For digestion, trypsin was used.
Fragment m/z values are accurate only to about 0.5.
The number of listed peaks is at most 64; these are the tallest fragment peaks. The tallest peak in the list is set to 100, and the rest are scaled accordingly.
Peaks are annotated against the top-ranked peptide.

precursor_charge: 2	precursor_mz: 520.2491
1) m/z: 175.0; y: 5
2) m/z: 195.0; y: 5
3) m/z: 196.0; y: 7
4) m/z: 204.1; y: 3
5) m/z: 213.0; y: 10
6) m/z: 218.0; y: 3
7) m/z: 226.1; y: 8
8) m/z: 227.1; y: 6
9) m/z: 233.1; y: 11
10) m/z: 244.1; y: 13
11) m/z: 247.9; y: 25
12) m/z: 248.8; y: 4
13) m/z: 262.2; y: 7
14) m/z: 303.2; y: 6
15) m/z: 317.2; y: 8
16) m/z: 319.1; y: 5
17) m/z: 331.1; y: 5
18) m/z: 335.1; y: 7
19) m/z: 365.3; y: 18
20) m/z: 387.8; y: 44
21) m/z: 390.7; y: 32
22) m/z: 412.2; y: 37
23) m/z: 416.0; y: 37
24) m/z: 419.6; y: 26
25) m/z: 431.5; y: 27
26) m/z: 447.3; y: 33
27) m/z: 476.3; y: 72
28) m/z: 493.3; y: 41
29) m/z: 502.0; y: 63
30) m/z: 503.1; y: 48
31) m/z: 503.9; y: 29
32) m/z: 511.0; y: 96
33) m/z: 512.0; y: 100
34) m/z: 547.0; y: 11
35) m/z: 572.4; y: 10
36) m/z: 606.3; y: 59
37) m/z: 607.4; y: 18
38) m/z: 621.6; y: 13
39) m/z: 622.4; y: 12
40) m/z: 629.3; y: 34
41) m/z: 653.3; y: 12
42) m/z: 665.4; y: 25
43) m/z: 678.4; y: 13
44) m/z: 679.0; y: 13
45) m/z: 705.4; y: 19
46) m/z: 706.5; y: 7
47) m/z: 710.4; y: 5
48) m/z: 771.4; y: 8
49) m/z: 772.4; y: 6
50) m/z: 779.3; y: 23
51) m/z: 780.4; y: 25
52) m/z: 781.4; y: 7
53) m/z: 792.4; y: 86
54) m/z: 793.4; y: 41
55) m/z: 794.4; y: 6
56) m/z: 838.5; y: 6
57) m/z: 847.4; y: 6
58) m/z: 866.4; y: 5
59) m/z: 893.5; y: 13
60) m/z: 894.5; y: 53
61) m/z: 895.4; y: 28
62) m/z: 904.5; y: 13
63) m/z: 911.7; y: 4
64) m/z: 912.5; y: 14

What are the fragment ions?
y2 = 218.0, b2 = 247.9, b3-H2O = 317.2, b3 = 335.1, y3 = 365.3, b4-H2O = 416.0, y4 = 493.3, precursor-H2O^2 = 511.0, y5 = 606.3, y5 13C = 607.4, y6 = 705.4, y6 13C = 706.5, y7 = 792.4, y7 13C = 793.4, b8 = 893.5

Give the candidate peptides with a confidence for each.
SC[Carbamidomethyl]SVLQM[Oxidation]AK (very high, 99%)

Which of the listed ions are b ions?
b2, b3 and b8.

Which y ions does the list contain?
y2, y3, y4, y5, y6 and y7.

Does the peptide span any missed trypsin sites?
No missed sites.

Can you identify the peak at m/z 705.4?
You are looking at y6 at m/z 705.4, which corresponds to the last 6 residues (VLQMAK), charge 1+.